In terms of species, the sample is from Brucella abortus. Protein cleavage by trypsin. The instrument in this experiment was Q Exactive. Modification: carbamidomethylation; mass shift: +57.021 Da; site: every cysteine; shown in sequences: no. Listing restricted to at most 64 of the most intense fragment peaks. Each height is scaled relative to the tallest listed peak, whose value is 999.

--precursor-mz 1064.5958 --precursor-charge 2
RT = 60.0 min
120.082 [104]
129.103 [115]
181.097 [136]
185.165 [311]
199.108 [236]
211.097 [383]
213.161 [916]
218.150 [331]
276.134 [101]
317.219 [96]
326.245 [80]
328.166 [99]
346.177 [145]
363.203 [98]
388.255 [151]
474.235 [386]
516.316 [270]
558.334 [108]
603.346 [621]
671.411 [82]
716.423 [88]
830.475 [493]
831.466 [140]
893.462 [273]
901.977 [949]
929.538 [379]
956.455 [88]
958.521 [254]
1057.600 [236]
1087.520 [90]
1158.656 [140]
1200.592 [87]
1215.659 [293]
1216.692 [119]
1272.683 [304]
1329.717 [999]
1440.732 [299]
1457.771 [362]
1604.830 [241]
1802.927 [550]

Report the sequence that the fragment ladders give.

Converting the precursor at m/z 1064.5958 (2+) to neutral mass gives 2127.177 Da.

In the y series, reading runs from the C-terminus and begins at water plus a proton (19.018):
y2 218.150: +199.132 = a mass that would fit A + K
y3 317.219: +99.069 = V
y4 388.255: +71.036 = A
y? 516.316: +128.061 = a mass that would fit Q, or A + G
y? 603.346: +87.030 = S
y? 716.423: +113.077 = L/I
y? 830.475: +114.052 = N
y? 929.538: +99.063 = V
y? 1057.600: +128.062 = Q
y? 1158.656: +101.056 = T
y? 1215.659: +57.003 = G
y? 1272.683: +57.024 = G
y? 1329.717: +57.034 = G
y? 1457.771: +128.054 = Q
y? 1604.830: +147.059 = F
y? 1802.927: +198.097 = a mass that would fit P + T
The last y ion falls 325.26 short of MH+, which corresponds to a gap that this step does not resolve

b series, read from the N-terminus, starting from a proton (1.007):
b2 213.161: +212.154 = a mass that would fit L/I + V
b3 326.245: +113.084 = L/I
b? 671.411: +345.166 = a gap that this step does not resolve

These steps get as far as {212.154}L{198.097}FQGGGTQVNLS{128.061}AV{199.132}, leaving the gaps open. Leu and Ile weigh the same, so both are written L.

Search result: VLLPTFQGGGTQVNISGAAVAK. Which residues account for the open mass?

VL accounts for the 212.154 gap (calc. 212.152).
PT accounts for the 198.097 gap (calc. 198.100).
GA accounts for the 128.061 gap (calc. 128.059).
AK accounts for the 199.132 gap (calc. 199.132).
Its calculated mass is 2127.169 Da, and the precursor gives 2127.177.

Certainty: high
Ion assignments: y2 at 218.15, y3 at 317.22, y4 at 388.26, y6 at 516.32, y7 at 603.35, y8 at 716.42, y9 at 830.48, y10 at 929.54, y11 at 1057.60, y12 at 1158.66, y13 at 1215.66, y14 at 1272.68, y15 at 1329.72, y16 at 1457.77, y17 at 1604.83, y19 at 1802.93, y19++ at 901.98, y20++ at 958.52, b2 at 213.16, b3 at 326.25, b6 at 671.41, y1-H2O at 129.10, y16-NH3 at 1440.73, y19-NH3++ at 893.46, a2 at 185.17, int PT-H2O at 181.10, int PT at 199.11, int FQ at 276.13, int PTF-H2O at 328.17, int PTF at 346.18, int PTFQ at 474.24, F immonium at 120.08